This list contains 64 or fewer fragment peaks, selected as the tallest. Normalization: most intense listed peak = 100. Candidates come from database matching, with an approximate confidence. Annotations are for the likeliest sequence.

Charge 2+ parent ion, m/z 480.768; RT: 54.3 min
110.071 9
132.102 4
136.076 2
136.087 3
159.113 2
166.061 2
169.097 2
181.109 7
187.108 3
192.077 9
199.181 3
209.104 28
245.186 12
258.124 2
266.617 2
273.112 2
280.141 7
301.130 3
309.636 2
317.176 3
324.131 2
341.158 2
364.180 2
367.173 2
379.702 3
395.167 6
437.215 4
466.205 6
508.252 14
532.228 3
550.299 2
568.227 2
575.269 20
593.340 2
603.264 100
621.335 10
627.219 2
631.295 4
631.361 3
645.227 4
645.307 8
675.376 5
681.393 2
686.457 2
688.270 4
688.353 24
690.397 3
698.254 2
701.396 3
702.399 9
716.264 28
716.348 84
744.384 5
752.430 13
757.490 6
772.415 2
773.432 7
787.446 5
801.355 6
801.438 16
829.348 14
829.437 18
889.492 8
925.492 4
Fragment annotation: 132.102 (y(1) +L), 245.186 (y(2) +L), 681.393 (y(6)), 752.430 (y(7) +A), 889.492 (y(8) +H), 209.104 (b(2) +AH), 280.141 (b(3) +A), 466.205 (b(5) +GE), 603.264 (b(6) +H), 716.348 (b(7) +L), 829.437 (b(8) +L), 181.109 (a(2)), 575.269 (a(6)), 688.353 (a(7)), 801.438 (a(8)), 324.131 (internal GEH), 395.167 (internal HAGE), 437.215 (internal GEHL), 110.071 (immonium H)
Rank 1: AHAGEHLLL
Posterior probability: 0.99
Other candidates: none found
Modified residues: none; Molecular formula: C43H69N13O12; Theoretical neutral mass: 959.5189 Da; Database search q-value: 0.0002; Precursor neutral mass: 959.521 Da; Stretches of unproven order: G4-E5

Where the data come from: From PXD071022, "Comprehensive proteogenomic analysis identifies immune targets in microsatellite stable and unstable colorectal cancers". Taxon: Homo sapiens. Proteolytic digestion was not part of the sample preparation. MS/MS acquired on Orbitrap Ascend.